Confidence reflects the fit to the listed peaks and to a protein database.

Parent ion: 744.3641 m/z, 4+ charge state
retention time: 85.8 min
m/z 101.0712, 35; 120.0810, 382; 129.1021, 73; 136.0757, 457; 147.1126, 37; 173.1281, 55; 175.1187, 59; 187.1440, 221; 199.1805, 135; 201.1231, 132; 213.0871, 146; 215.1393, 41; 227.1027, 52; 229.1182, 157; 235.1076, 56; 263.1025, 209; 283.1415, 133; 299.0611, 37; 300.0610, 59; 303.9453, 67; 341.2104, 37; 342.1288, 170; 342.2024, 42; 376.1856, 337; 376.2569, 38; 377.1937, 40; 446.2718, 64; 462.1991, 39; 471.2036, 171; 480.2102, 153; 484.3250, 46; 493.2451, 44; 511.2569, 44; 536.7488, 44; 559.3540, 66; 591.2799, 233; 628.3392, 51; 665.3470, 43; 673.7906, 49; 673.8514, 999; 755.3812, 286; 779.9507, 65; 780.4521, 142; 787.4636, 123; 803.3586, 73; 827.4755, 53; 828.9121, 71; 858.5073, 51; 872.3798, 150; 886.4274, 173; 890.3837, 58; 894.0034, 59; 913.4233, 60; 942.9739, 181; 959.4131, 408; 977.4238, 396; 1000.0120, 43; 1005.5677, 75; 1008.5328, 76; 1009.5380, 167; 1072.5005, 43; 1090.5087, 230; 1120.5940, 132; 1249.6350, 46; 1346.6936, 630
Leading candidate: KLM[Oxidation]SDPDSSIIDFYPEDFAIDLNGKK
Reliability: 99%
Mods: oxidation on M3; Chemical formula: C133H204N30O45S; Monoisotopic mass: 2973.4318 Da; Cleavages seen: 17 of 25; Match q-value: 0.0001; Organism: Mus musculus; Neutral mass: 2973.427 Da; Order taken from the database: K1-D5, P6-D7, I20-D21, N23-K25
Peak labels:
ion	m/z
imm F	120.0810
y1-H2O	129.1021
imm Y	136.0757
y1	147.1126
int. SI-CO	173.1281
int. SI	201.1231
int. DP	213.0871
int. PE	227.1027
int. ID	229.1182
int. DF-CO	235.1076
int. DF	263.1025
int. PED	342.1288
int. IID	342.2024
int. IDF	376.1856
y4	446.2718
b9-H2O++	480.2102
b10-H2O++	536.7488
y5	559.3540
b5	591.2799
y12-NH3++	665.3470
y12++	673.8514
y13++	755.3812
y7	787.4636
b7	803.3586
y14++	828.9121
y8	858.5073
b8-H2O	872.3798
y15++	886.4274
b8	890.3837
b9-CH4SO	913.4233
y16++	942.9739
b9-H2O	959.4131
b9	977.4238
y9	1005.5677
b10-H2O	1072.5005
b10	1090.5087
y10	1120.5940
y11	1249.6350
y12	1346.6936

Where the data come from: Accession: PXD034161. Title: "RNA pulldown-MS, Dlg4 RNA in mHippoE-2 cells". organism=Mus musculus. Conditions of this sample: strain: mHippoE-2; material: hippocampal cell line lysate; extract: RNA pulldown, streptavidin-agarose, biotin elution. The proteins had been digested by trypsin. Analysis was carried out on Q Exactive HF.